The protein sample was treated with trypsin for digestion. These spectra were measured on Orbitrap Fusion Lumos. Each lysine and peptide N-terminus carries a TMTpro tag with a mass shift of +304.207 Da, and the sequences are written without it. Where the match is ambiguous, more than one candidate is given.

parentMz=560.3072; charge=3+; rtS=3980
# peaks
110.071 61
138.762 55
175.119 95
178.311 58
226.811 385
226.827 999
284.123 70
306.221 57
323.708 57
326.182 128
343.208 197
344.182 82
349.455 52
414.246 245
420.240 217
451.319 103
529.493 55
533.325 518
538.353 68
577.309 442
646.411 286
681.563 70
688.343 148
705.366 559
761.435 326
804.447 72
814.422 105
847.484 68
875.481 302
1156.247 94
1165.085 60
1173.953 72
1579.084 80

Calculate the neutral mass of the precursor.
The calculation (m/z − 1.00728) × 3 returns 1677.900 Da.

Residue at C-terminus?
R, arginine.

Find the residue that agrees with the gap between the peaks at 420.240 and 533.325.
Between the peaks lies a gap of 113.085, matching leucine or isoleucine (L/I), for which the residue mass is 113.084.

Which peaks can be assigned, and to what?
y1 +R 175.119; y3 +PA 343.208; y4 +A 414.246; y5 +Y 577.309; y6 +Q 705.366; b1 +D 420.240; b2 +L 533.325; b3 +L 646.411; b4 +D 761.435; b5 +N 875.481; y3-NH3 326.182; y6-NH3 688.343; a5 847.484

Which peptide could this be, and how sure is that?
DLLDNVQYAPAR (confidence 99%)